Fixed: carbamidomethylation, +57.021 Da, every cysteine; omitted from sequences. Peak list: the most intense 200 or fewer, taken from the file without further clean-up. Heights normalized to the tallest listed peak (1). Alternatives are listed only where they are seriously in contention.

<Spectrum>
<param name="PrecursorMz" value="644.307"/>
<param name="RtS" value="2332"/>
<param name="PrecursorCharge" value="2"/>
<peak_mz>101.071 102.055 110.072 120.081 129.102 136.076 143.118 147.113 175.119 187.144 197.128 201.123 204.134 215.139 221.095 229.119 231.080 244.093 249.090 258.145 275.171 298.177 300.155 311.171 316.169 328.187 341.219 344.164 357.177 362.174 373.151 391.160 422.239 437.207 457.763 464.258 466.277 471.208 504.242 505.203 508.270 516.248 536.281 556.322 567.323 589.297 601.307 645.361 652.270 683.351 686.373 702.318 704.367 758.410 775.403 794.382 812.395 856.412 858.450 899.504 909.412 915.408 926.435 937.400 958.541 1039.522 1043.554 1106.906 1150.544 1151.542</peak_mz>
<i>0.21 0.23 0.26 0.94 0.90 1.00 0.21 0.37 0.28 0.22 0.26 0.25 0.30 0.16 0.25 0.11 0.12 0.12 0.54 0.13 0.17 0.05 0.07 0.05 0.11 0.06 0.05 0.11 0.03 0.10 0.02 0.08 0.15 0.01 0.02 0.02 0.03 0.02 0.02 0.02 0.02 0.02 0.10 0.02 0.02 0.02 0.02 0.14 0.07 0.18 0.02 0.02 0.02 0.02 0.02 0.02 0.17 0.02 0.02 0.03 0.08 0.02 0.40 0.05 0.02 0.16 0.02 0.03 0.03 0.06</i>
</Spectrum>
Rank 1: M(+15.99)TINEFNFAGK
Match confidence: secure, 99%
Modified residues: oxidation on M1 | Theoretical neutral mass: 1286.5965 Da | Intensity explained: 65% | Bond coverage: 9 of 10 | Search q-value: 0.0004 | Neutral mass: 1286.599 Da | Order not fixed by the main ion series: M1-T2
Fragment matches: 120.081: imm F, 129.102: y1-H2O, 249.090: b2, 926.435: y8, 147.113: y1, 204.134: y2, 197.128: internal-TI-H2O, 221.095: a2, 102.055: imm E, 187.144: internal-TI-CO, 683.351: y6, 275.171: y3, 812.395: y7, 1039.522: y9, 215.139: internal-TI, 422.239: y4, 258.145: y3-NH3, 244.093: internal-NE, 231.080: b2-H2O, 344.164: b3-H2O, 362.174: b3, 536.281: y5, 909.412: y8-NH3, 391.160: internal-NEF, 298.177: b3-CH4SO, 357.177: internal-INE, 373.151: internal-NEF-H2O, 794.382: y7-H2O, 505.203: internal-NEFN, 504.242: internal-INEF

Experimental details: Digestion of the proteins employed trypsin. The mass spectrometer was Q Exactive HF.